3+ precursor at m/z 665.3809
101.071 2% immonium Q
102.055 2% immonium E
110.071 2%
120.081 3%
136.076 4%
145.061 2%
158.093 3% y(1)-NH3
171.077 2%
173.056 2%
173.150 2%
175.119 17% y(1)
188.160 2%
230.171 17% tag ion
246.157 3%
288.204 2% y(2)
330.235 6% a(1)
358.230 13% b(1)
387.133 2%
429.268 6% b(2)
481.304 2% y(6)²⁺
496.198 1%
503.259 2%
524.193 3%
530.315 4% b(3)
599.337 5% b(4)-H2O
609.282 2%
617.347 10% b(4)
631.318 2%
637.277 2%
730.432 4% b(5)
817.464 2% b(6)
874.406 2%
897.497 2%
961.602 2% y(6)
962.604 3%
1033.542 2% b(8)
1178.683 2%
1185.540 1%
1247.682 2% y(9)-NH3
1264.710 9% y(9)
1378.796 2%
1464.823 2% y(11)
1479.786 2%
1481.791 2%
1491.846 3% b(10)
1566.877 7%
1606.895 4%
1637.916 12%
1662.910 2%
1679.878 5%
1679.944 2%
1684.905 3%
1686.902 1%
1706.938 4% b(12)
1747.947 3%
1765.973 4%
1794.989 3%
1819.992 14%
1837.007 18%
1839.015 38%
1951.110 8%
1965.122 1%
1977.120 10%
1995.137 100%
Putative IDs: {"(+229.16)-QATSISSETK(+229.16)NTLR": 0.99}
Calculated mass: 1993.1210 Da
Intensity explained: 29%
Bond coverage: 10 of 13
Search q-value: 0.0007
Protein: DNA mismatch repair protein Msh6 (MSH6, P52701)
Taxon: Homo sapiens
Observed mass: 1993.121 Da
Order taken from the database: S7-E8, T9-K10, N11-T12

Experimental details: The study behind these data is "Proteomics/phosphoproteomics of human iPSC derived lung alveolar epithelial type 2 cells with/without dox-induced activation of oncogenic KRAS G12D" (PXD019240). Sample from Homo sapiens. The sample: strain: iPSC line with NKX2-1 GFP and SFTPC tdTomato reporters; material: iPSC-derived alveolar epithelial type 2 cells; genotype: doxycycline-inducible KRAS G12D in AAVS1; extract: whole proteome; tmt mix: doxycycline vs vehicle. Digested with trypsin. Recorded on Q Exactive HF-X. Charge deconvolution was applied to those fragments whose charge was readable.